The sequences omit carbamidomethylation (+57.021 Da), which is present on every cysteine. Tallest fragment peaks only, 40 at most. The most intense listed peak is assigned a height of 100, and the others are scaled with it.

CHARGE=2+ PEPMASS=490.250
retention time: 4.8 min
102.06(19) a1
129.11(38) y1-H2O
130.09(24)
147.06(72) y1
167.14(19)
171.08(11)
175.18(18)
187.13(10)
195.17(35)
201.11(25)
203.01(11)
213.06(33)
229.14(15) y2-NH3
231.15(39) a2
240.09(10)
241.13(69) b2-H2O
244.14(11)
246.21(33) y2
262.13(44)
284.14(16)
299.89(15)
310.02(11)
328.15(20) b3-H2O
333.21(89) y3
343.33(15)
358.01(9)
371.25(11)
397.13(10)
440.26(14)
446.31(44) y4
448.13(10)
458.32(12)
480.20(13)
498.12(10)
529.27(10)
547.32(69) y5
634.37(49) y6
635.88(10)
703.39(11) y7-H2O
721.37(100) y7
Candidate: EESSTLSVK (99%)
Modifications: none | Elemental formula: C40H70N10O18 | Calculated monoisotopic mass: 978.4870 Da | Matched intensity: 62% | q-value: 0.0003 | Measured neutral mass: 978.485 Da | Stretches of unproven order: none

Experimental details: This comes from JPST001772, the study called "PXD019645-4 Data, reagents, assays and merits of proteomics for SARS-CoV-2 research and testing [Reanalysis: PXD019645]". Spectral libraries for DIA and PRM assays of viral proteins were also generated. The peptides come from proteins digested with trypsin. Acquisition was done on Orbitrap Fusion Lumos. Fragment tolerance: 0.5 m/z.